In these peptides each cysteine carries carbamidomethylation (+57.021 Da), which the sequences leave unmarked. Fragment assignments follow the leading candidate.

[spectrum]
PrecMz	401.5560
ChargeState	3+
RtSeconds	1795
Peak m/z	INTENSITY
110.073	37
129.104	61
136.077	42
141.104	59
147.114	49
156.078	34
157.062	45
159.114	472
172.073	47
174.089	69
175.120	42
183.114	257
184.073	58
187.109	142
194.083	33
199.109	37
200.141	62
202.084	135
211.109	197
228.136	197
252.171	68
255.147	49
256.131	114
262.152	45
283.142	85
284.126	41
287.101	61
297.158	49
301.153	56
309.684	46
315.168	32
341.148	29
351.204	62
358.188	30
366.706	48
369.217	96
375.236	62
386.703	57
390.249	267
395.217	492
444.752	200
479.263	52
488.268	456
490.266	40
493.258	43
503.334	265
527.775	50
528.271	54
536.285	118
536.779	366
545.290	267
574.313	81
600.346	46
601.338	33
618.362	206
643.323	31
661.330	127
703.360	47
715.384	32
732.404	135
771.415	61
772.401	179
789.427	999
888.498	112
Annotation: y1 147.114, y3 390.249, y4 503.334, y4++ 252.171, y5 618.362, y5++ 309.684, y6 732.404, y6++ 366.706, y7 789.427, y7++ 395.217, y8 888.498, y8++ 444.752, y9++ 488.268, y10++ 545.290, b2 228.136, b3 315.168, y1-H2O 129.104, y5-H2O 600.346, y5-NH3 601.338, y6-NH3 715.384, y7-H2O 771.415, y7-NH3 772.401, y7-NH3++ 386.703, y9-H2O++ 479.263, y10-H2O++ 536.285, y10-NH3++ 536.779, b2-NH3 211.109, b3-H2O 297.158, a2 200.141, int. SV-CO 159.114, int. GN 172.073, int. NS-CO 174.089, int. NS-H2O 184.073, int. SV 187.109, int. NS 202.084, int. NSV-H2O 283.142, int. GND 287.101, int. NSV 301.153
Plausible peptides:
1. LNSVGNDLSRK (0.99)
Modified residues: none
Error: +3.9 ppm
Backbone bonds with an ion: 9 of 10
Protein match: Integrin beta-8 (ITGB8, P26012)
Taxon: Homo sapiens
Measured neutral mass: 1201.646 Da
Stretches of unproven order: S9-R10

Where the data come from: The sample material stems from Homo sapiens. The protease here was trypsin. Fragmentation type: HCD.